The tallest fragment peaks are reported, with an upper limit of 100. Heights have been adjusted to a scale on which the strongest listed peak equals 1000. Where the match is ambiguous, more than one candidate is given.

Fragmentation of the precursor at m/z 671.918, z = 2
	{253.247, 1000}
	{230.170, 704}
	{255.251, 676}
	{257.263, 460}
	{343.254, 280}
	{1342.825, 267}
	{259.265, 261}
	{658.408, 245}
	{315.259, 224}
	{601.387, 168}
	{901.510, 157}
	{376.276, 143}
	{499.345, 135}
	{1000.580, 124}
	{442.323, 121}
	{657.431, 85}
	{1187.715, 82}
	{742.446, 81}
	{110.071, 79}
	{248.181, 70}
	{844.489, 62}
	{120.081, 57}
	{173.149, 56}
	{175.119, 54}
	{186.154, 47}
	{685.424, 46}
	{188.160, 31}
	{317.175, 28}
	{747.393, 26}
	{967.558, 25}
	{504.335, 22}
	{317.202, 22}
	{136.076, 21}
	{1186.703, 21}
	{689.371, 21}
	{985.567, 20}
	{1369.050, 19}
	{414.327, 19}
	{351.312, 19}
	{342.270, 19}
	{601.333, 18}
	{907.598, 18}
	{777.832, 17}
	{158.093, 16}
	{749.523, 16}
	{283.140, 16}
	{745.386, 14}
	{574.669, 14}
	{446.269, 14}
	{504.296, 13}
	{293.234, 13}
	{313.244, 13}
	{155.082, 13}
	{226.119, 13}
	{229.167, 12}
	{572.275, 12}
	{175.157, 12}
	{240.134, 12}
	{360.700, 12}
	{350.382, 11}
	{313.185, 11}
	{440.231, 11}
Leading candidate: [+229.1629]-IVGWGPQK[+229.1629]
Certainty: 99%
Chemical formula: C58[13C]8H105N13[15N]2O14; Monoisotopic mass: 1341.8175 Da; Share of listed intensity explained: 46%; Backbone bonds with an ion: 7 of 7; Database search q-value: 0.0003; Source protein: UDP-glycosyltransferase 83A1 (KIW84_036092, A0A9D4Y3Z8); Residues: 326-333; Organism: Pisum sativum; Measured neutral mass: 1341.821 Da; Residues the ladder does not order: none
Assigned peaks: 376.276 y(1); 504.335 y(2); 601.387 y(3); 658.408 y(4); 844.489 y(5); 901.510 y(6); 1000.580 y(7); 343.254 b(1); 442.323 b(2); 499.345 b(3); 685.424 b(4); 742.446 b(5); 967.558 b(7); 315.259 a(1); 414.327 a(2); 657.431 a(4); 1342.825 precursor; 283.140 internal GPQ; 230.170 intact tag

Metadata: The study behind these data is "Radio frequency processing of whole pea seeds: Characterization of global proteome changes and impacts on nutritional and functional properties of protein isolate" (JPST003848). Sample origin: Lathyrus oleraceus subsp. oleraceus. Conditions of this sample: material: seed protein isolate. Protein cleavage by trypsin. Tandem mass spectra were obtained on Q Exactive.